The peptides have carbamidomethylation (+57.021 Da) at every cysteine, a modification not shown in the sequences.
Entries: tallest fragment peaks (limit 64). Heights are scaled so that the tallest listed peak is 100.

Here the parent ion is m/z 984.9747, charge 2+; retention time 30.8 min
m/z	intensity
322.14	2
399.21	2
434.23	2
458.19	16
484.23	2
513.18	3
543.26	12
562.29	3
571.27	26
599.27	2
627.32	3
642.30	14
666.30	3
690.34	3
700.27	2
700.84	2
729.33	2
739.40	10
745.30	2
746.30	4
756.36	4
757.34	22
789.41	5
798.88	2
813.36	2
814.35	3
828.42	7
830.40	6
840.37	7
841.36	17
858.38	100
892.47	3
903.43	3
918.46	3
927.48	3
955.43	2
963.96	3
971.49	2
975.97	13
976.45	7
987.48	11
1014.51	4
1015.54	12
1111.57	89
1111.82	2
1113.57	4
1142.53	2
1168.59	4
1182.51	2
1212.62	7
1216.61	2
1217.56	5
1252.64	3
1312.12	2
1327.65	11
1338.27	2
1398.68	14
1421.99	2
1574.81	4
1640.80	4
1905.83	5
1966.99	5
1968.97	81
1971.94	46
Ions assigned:
690.34 y6
789.41 y7
1014.51 y10
1111.57 y11
1212.62 y12
1327.65 y13
1398.68 y14
1640.80 y16
458.19 b4
571.27 b5
642.30 b6
757.34 b7
858.38 b8
955.43 b9
918.46 y18-18^2+
840.37 b8-18
841.36 b8-17
729.33 a7
975.97 parent-18^2+
976.45 parent-17^2+
Proposed peptides:
* DVNEIADTPPGAVEDAVTR	99%
PTMs: none
Chemical formula: C82H133N23O33
Calculated monoisotopic mass: 1967.9436 Da
Cleavages seen: 9 of 18
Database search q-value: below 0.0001
Protein's organism: Periconia digitata

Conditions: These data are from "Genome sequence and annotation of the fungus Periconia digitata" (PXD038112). Taxon: Periconia digitata. Sample details: strain: Y3 (CNCM I-4278); material: mycelium. Peptides were produced with trypsin as the protease. The spectra were recorded on timsTOF Pro.